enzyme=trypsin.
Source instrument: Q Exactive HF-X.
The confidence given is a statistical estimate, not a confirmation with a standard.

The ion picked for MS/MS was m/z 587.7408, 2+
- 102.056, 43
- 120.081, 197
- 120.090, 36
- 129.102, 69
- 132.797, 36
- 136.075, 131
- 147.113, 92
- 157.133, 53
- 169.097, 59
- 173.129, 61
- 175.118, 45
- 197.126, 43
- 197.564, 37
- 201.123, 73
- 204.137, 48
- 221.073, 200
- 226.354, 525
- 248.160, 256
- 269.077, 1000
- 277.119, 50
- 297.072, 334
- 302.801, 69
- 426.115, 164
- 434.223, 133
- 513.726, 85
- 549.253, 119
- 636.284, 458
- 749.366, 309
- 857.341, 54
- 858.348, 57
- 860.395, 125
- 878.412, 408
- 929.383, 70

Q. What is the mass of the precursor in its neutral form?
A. Applying (m/z − 1.00728) × 2 yields 1173.467 Da.

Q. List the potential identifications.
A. C[Methylthio]FEISDADTK
Reliability: secure

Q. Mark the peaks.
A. 102.056: imm. E; 120.081: imm. F; 129.102: y1-H2O; 147.113: y1; 173.129: IS-CO internal; 201.123: IS internal; 248.160: y2; 269.077: a2; 277.119: FE internal; 297.072: b2; 426.115: b3; 434.223: y4; 549.253: y5; 636.284: y6; 749.366: y7; 860.395: y8-H2O; 878.412: y8

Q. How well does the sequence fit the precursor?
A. The calculated value is m/z 587.7414, and the resulting error is -1.0 ppm.